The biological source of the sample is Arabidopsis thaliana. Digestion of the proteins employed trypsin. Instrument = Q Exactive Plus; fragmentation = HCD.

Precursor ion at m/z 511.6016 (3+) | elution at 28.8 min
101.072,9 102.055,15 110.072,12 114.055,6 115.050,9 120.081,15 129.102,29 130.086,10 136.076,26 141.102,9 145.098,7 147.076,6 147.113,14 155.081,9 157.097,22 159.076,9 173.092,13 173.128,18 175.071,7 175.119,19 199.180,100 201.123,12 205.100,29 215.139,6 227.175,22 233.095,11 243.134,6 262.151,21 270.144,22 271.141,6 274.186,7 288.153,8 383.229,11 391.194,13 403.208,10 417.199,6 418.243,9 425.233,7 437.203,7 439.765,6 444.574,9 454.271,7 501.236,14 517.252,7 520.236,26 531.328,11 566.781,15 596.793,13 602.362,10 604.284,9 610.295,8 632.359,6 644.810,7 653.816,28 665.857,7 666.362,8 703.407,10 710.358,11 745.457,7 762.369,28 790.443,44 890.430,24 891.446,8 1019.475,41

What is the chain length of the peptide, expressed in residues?
It has 12 residues.

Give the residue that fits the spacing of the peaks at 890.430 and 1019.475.
The distance between the peaks is 129.045, which fits the residue mass of glutamate (E), 129.043.

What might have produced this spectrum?
IISSIEQK[GG]EESR
ID confidence: confident

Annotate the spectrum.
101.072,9 [immonium Q] 102.055,15 [immonium E] 110.072,12 [n/a] 114.055,6 [n/a] 115.050,9 [n/a] 120.081,15 [n/a] 129.102,29 [n/a] 130.086,10 [n/a] 136.076,26 [n/a] 141.102,9 [n/a] 145.098,7 [n/a] 147.076,6 [int(SS-CO)] 147.113,14 [n/a] 155.081,9 [n/a] 157.097,22 [n/a] 159.076,9 [n/a] 173.092,13 [n/a] 173.128,18 [int(IS-CO)] 175.071,7 [int(SS)] 175.119,19 [y1+] 199.180,100 [a2+] 201.123,12 [int(IS)] 205.100,29 [n/a] 215.139,6 [int(IE-CO)] 227.175,22 [b2+] 233.095,11 [n/a] 243.134,6 [int(IE)] 262.151,21 [y2+] 270.144,22 [int(ISS-H2O)] 271.141,6 [n/a] 274.186,7 [n/a] 288.153,8 [int(ISS)] 383.229,11 [b4-H2O+] 391.194,13 [y3+] 403.208,10 [n/a] 417.199,6 [int(SSIE)] 418.243,9 [n/a] 425.233,7 [n/a] 437.203,7 [y6-NH3++] 439.765,6 [n/a] 444.574,9 [n/a] 454.271,7 [n/a] 501.236,14 [y7-H2O++] 517.252,7 [n/a] 520.236,26 [y4+] 531.328,11 [n/a] 566.781,15 [y8++] 596.793,13 [n/a] 602.362,10 [n/a] 604.284,9 [n/a] 610.295,8 [y9++] 632.359,6 [n/a] 644.810,7 [y10-H2O++] 653.816,28 [y10++] 665.857,7 [n/a] 666.362,8 [n/a] 703.407,10 [n/a] 710.358,11 [y11++] 745.457,7 [n/a] 762.369,28 [y5+] 790.443,44 [n/a] 890.430,24 [y6+] 891.446,8 [n/a] 1019.475,41 [y7+]